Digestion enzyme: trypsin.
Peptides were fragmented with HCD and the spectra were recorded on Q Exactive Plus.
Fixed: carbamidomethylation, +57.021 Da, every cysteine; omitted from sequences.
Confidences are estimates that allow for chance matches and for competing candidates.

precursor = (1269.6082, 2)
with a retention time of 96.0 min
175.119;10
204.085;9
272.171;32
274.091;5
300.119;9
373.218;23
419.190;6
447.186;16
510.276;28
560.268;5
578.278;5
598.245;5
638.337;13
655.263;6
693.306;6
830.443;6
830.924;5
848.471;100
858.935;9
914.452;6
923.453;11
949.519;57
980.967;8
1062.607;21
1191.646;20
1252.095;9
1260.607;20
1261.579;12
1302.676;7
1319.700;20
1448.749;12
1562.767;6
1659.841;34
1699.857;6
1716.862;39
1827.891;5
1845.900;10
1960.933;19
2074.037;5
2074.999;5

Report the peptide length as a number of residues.
The peptide is 22 residues long.

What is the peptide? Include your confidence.
ESTFLDEGPNEQEITPLQHTPR (0.99)

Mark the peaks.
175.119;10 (y1+)
204.085;9 (?)
272.171;32 (y2+)
274.091;5 (?)
300.119;9 (b3-H2O+)
373.218;23 (y3+)
419.190;6 (?)
447.186;16 (b4-H2O+)
510.276;28 (y4+)
560.268;5 (b5-H2O+)
578.278;5 (b5+)
598.245;5 (internal PNEQE)
638.337;13 (y5+)
655.263;6 (?)
693.306;6 (b6+)
830.443;6 (?)
830.924;5 (?)
848.471;100 (y7+)
858.935;9 (y15++)
914.452;6 (y16-H2O++)
923.453;11 (y16++)
949.519;57 (y8+)
980.967;8 (y17++)
1062.607;21 (y9+)
1191.646;20 (y10+)
1252.095;9 (?)
1260.607;20 (precursor-H2O++)
1261.579;12 (?)
1302.676;7 (y11-NH3+)
1319.700;20 (y11+)
1448.749;12 (y12+)
1562.767;6 (?)
1659.841;34 (y14+)
1699.857;6 (?)
1716.862;39 (y15+)
1827.891;5 (y16-H2O+)
1845.900;10 (y16+)
1960.933;19 (y17+)
2074.037;5 (?)
2074.999;5 (?)

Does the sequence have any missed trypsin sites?
None.